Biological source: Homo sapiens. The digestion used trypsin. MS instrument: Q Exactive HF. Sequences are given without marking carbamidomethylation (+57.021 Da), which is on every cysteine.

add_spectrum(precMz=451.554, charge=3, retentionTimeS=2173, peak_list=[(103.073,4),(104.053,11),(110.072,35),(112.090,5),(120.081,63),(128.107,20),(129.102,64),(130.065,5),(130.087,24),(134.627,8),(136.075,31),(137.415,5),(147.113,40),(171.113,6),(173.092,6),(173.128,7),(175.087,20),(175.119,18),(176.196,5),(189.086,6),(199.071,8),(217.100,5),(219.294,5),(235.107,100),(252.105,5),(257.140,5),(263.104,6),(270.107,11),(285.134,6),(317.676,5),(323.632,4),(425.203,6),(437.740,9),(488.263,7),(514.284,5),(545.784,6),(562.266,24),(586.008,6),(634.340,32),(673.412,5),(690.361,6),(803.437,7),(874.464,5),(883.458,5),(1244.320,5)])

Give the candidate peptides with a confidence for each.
{"DFDTALKHYDK": "99%"}

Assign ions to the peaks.
235.11 [a2], 129.10 [y1-H2O], 120.08 [Imm-F], 147.11 [y1], 110.07 [Imm-H], 136.08 [Imm-Y], 562.27 [y4], 130.09 [y1-NH3], 437.74 [y7^2+], 803.44 [y6], 488.26 [y8^2+], 545.78 [y9^2+], 690.36 [y5], 425.20 [y3], 173.09 [int TA], 263.10 [b2], 874.46 [y7]

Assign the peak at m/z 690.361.
m/z 690.361: y5, the last 5 residues (KHYDK), charge 1+.

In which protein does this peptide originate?
Stress-induced-phosphoprotein 1 (STIP1, P31948), residues 240 to 250.

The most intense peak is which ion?
The peak at m/z 235.107 is a2: the first 2 residues (DF), charge 1+, minus CO.

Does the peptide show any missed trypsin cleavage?
1; cleavage was missed after K7.